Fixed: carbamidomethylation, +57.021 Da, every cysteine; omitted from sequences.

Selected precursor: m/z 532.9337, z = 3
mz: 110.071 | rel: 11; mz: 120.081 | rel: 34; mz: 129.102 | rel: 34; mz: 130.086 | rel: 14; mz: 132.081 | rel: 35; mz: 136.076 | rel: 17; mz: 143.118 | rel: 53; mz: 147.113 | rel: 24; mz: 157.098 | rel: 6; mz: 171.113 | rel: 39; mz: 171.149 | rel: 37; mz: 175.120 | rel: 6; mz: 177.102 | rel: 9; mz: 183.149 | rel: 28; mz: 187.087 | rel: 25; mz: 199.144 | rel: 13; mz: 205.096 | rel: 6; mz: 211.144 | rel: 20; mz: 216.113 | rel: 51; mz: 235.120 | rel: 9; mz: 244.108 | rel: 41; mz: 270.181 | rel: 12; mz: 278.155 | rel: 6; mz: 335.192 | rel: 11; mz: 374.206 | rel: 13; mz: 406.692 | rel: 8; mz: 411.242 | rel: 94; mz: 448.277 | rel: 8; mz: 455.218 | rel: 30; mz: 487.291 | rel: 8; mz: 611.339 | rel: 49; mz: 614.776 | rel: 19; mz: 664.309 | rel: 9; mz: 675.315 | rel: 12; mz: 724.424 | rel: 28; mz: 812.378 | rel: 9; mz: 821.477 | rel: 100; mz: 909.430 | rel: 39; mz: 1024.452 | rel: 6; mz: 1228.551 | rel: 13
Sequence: AVVVGFDPHFSYMK
Confidence: very strong
PTMs: none; Molecular formula: C76H109N17O19S; Monoisotopic mass: 1595.7806 Da; Precursor mass error: -0.9 ppm; Bonds covered: 9 of 13; Order not fixed by the main ion series: A1-V2, G5-F6, F10-Y12
Fragment assignments: 110.071 (imm. H), 120.081 (imm. F), 129.102 (y1-H2O), 130.086 (y1-NH3), 136.076 (imm. Y), 143.118 (a2), 147.113 (y1), 171.113 (b2), 270.181 (b3), 278.155 (y2), 406.692 (y6^2), 455.218 (y7^2), 614.776 (y10^2), 664.309 (y11^2), 675.315 (y5), 812.378 (y6), 909.430 (y7), 1024.452 (y8), 1228.551 (y10)

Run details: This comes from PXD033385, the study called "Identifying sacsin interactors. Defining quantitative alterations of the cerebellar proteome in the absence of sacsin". Species in the dataset: Homo sapiens and Mus musculus. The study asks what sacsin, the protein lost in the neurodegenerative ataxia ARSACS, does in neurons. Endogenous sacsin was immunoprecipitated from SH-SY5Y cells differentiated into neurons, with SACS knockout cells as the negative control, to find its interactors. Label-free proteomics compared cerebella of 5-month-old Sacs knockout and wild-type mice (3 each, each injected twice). Conditions of this sample: strain: C57BL/6; material: cerebellum; genotype: Sacs knockout; extract: whole tissue lysate (8 M urea); method: Orbitrap Exploris 480. Proteins were proteolysed with trypsin. The experiment used HCD for fragmentation.